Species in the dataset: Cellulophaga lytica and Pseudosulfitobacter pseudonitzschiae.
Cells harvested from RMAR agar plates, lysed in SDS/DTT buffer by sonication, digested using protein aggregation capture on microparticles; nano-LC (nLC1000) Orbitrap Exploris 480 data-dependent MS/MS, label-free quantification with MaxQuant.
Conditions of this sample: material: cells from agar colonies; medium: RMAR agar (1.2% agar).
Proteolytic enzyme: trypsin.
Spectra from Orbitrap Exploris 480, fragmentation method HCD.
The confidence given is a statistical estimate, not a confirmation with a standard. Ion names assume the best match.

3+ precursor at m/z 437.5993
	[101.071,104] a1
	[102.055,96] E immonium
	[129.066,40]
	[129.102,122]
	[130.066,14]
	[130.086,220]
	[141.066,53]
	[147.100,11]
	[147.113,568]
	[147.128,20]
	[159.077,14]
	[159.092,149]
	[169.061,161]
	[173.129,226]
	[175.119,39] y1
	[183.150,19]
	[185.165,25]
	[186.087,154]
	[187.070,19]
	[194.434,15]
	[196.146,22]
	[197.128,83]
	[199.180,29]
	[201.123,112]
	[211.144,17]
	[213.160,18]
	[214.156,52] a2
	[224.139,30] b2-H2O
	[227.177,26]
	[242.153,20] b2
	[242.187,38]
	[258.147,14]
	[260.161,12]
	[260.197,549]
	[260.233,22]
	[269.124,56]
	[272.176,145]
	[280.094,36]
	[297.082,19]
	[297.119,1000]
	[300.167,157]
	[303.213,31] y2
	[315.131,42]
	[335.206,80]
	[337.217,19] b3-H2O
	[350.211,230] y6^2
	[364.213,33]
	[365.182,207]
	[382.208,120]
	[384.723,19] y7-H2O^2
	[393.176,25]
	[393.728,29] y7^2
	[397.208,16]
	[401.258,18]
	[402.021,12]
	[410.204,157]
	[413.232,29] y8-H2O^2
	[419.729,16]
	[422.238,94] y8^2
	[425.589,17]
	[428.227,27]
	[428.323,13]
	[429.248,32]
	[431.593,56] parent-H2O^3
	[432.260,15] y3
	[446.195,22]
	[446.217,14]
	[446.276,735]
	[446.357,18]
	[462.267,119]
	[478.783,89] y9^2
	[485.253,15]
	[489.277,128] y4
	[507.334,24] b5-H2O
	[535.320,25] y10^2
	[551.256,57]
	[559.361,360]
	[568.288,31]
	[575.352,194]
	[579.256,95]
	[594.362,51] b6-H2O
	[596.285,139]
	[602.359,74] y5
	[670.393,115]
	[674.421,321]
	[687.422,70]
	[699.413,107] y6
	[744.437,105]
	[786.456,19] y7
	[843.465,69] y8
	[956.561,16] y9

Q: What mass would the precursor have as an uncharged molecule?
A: Take the m/z, subtract 1.00728, multiply what remains by 3, and you get 1309.776 Da.

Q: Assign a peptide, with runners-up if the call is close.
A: {"QLLLGSPLGEKR": "99%"}
Another precursor seems to contribute: EGQLWIK/2 at m/z 437.25, with 147.113 [y1], 187.070 [b2], 260.197 [y2], 315.131 [b3], 446.276 [y3], 559.361 [y4], 687.422 [y5], 744.437 [y6]